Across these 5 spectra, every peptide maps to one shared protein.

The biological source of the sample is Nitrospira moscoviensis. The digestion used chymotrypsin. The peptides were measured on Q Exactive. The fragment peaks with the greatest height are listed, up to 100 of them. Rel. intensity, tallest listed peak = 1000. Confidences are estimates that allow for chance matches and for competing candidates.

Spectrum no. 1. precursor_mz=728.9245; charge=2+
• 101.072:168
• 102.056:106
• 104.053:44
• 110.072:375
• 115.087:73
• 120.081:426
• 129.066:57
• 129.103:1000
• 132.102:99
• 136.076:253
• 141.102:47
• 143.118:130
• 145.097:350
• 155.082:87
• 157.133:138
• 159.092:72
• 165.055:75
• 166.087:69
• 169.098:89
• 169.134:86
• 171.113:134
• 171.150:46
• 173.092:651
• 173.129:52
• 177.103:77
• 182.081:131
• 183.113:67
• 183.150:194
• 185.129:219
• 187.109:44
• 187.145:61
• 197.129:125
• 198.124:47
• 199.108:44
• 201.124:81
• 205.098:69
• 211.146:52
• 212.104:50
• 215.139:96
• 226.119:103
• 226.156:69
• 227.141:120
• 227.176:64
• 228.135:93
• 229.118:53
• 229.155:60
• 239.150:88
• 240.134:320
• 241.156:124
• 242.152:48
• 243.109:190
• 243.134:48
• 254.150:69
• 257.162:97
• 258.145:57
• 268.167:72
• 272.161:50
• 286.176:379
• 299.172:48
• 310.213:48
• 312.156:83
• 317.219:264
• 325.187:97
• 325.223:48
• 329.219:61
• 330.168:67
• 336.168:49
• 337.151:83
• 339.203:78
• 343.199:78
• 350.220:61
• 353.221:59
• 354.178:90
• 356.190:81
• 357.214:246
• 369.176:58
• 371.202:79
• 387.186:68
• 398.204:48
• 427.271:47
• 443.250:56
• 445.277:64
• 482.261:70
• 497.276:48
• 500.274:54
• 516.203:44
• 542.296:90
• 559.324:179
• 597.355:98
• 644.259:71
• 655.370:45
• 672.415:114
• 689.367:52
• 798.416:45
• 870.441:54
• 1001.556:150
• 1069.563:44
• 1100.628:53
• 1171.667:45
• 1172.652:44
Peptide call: TAIAVDTIINQKGL (0.99)
Fragment annotation:
- y1, 132.102
- y3, 317.219
- y4, 445.277
- y5, 559.324
- y9, 1001.556
- y10, 1100.628
- y11, 1171.667
- b2, 173.092
- b3, 286.176
- b4, 357.214
- y2-H2O, 171.113
- y5-NH3, 542.296
- y6-NH3, 655.370
- b2-H2O, 155.082
- b3-H2O, 268.167
- b4-H2O, 339.203
- a2, 145.097
- a4, 329.219
- internal-DTI-H2O, 312.156
- internal-DTI, 330.168
- internal-NQK, 371.202
- internal-AVDT, 387.186
- internal-DTII, 443.250
- imm. Q, 101.072

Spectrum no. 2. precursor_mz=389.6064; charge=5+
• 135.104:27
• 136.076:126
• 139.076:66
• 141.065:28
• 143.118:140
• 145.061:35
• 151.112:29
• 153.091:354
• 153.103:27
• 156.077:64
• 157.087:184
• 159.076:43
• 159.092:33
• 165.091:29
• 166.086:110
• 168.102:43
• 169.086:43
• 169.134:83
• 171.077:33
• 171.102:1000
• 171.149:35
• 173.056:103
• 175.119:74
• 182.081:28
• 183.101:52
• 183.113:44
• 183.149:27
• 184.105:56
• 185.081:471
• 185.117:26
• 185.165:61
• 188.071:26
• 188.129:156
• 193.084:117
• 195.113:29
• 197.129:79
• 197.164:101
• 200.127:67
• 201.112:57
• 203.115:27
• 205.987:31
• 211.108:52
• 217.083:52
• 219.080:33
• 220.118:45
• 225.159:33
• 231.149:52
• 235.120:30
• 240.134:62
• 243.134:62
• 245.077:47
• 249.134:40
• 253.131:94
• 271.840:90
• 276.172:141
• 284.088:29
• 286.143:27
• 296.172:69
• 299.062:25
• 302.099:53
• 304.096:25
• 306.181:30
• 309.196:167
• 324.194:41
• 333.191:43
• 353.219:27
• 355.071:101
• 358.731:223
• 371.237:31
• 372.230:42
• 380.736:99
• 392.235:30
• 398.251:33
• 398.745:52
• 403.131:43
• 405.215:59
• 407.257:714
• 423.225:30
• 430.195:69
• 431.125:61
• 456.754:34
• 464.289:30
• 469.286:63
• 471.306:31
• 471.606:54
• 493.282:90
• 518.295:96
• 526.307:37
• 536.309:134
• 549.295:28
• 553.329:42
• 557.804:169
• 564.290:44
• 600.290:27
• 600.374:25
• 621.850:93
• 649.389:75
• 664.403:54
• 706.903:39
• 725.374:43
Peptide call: MGDEVGIKEGDPVKRTGR (0.99)
Fragment annotation:
- y1, 175.119
- y3, 333.191
- y5^2, 309.196
- y6^2, 358.731
- y7^2, 407.257
- y7^3, 271.840
- y9^2, 493.282
- y10^2, 557.804
- y11^2, 621.850
- y13^2, 706.903
- y13^3, 471.606
- b3, 304.096
- y7-H2O^2, 398.251
- y7-NH3^2, 398.745
- y10-NH3^2, 549.295
- internal-GDE-H2O, 284.088
- internal-EVG, 286.143
- internal-GDE, 302.099
- internal-KEGD, 430.195

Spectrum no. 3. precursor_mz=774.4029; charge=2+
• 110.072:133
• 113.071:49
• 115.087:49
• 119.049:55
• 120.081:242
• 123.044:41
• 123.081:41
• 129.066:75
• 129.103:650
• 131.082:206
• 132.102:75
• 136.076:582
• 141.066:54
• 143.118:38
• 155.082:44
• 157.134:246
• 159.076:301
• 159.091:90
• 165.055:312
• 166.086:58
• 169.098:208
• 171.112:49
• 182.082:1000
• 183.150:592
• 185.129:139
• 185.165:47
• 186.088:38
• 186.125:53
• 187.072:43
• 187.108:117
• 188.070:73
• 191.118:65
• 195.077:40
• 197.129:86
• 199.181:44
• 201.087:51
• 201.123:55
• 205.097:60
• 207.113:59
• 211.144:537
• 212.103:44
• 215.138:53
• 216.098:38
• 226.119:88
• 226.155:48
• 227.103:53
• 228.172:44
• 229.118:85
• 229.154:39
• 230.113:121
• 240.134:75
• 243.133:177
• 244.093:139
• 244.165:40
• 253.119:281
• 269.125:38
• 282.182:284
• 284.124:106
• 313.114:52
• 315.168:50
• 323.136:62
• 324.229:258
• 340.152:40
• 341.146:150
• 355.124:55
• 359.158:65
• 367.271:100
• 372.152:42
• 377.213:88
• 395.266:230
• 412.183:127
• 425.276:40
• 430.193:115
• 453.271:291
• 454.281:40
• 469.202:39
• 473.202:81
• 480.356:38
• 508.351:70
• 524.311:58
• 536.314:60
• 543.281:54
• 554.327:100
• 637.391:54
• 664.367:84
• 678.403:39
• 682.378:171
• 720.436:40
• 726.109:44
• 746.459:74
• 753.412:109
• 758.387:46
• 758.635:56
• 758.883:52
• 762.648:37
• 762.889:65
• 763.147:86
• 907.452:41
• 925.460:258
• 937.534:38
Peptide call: ALPIIETQAGDVSAY (0.99)
Fragment annotation:
- y1, 182.082
- y2, 253.119
- y3, 340.152
- b2, 185.129
- b3, 282.182
- b4, 395.266
- b5, 508.351
- b6, 637.391
- b9, 937.534
- b7-H2O, 720.436
- a2, 157.134
- a4, 367.271
- a5, 480.356
- internal-AGD, 244.093
- internal-LPI, 324.229
- internal-ETQ-H2O, 341.146
- internal-ETQ, 359.158
- internal-QAGD, 372.152
- internal-ETQA, 430.193
- internal-PIIE, 453.271
- internal-PIIETQ, 682.378
- imm. Y, 136.076

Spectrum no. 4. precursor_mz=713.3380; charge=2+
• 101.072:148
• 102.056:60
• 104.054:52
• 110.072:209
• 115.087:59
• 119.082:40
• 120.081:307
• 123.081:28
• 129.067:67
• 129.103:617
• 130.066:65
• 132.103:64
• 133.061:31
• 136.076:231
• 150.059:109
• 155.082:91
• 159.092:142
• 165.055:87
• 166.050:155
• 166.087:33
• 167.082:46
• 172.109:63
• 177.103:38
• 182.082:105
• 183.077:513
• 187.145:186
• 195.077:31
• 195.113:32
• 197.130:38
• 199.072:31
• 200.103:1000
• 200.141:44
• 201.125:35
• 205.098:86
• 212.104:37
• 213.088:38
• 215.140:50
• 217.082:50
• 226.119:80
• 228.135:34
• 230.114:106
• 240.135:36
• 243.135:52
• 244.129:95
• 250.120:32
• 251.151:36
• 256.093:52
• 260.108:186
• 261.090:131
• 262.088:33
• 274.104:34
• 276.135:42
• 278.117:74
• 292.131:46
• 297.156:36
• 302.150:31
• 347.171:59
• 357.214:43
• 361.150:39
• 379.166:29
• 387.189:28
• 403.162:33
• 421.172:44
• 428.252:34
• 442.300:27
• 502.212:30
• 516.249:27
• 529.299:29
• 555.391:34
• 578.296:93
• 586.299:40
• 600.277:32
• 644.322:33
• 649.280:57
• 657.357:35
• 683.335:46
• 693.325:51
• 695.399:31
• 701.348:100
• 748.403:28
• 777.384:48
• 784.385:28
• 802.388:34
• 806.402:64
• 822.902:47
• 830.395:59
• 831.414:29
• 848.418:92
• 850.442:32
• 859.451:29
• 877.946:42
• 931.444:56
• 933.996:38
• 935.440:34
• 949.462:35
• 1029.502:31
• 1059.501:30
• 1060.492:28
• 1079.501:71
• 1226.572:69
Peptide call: AQFGSELDKATQM (0.99)
Fragment annotation:
- y1, 150.059
- y2, 278.117
- y3, 379.166
- y5, 578.296
- y6, 693.325
- y7, 806.402
- y8, 935.440
- y10, 1079.501
- y11, 1226.572
- b2, 200.103
- b3, 347.171
- y2-H2O, 260.108
- y2-NH3, 261.090
- y3-H2O, 361.150
- b2-NH3, 183.077
- b10-H2O, 1029.502
- a2, 172.109
- internal-GSE-H2O, 256.093
- internal-GSE, 274.104
- internal-FGS, 292.131
- internal-LDK, 357.214
- internal-GSEL, 387.189
- internal-FGSE, 421.172
- internal-LDKA, 428.252
- imm. Q, 101.072
- imm. E, 102.056
- imm. M, 104.054
- imm. F, 120.081

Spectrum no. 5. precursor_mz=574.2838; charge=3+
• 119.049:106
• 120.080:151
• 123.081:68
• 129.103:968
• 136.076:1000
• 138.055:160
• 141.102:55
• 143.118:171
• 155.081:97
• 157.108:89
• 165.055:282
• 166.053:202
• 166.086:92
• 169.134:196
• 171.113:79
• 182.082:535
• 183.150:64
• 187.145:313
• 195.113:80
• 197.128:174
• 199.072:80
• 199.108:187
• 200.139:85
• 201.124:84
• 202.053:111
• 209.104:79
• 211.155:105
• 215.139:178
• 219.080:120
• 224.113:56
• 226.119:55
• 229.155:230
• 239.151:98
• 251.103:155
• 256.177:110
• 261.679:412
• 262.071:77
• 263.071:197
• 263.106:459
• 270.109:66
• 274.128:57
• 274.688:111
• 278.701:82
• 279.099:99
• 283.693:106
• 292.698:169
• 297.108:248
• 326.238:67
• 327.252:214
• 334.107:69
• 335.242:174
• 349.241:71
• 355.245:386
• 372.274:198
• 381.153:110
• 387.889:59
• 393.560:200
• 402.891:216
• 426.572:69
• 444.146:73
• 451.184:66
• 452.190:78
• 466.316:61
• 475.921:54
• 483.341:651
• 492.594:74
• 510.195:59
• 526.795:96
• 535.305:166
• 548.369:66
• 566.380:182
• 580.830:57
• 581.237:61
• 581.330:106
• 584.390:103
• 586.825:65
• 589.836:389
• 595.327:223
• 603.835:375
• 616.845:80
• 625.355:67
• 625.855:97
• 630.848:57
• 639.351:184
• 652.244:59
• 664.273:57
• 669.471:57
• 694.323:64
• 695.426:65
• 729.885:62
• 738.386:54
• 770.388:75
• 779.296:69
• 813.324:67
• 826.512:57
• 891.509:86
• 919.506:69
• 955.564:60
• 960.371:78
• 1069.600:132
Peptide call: RVVKTLEENHAM[Oxidation]DY (0.99)
Fragment annotation:
- y1, 182.082
- y2, 297.108
- y3, 444.146
- y5, 652.244
- b2, 256.177
- b3, 355.245
- b4, 483.341
- b5, 584.390
- b5^2, 292.698
- b6^2, 349.241
- b7, 826.512
- b8, 955.564
- b9, 1069.600
- b9^2, 535.305
- b10^2, 603.835
- b11^2, 639.351
- b13^2, 770.388
- y2-H2O, 279.099
- y4-CH4SO, 451.184
- y8-CH4SO, 960.371
- b2-NH3, 239.151
- b2-NH3^2, 120.080
- b4-NH3, 466.316
- b5-H2O, 566.380
- b5-H2O^2, 283.693
- b9-NH3^2, 526.795
- b10-NH3^2, 595.327
- b11-NH3^2, 630.848
- a3, 327.252
- internal-AM[Oxidation]D, 334.107
- internal-ENH, 381.153
- internal-ENHA, 452.190
- internal-EENH, 510.195
- imm. Y, 136.076

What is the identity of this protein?
ATP synthase subunit alpha (atpA, A0A0K2G725).

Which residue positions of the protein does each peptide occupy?
MGDEVGIKEGDPVKRTGR (76-93), TAIAVDTIINQKGL (176-189), RVVKTLEENHAMDY (207-220), ALPIIETQAGDVSAY (315-329), AQFGSELDKATQM (396-408).

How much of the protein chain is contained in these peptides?
74 of the 505 residues, or 15%.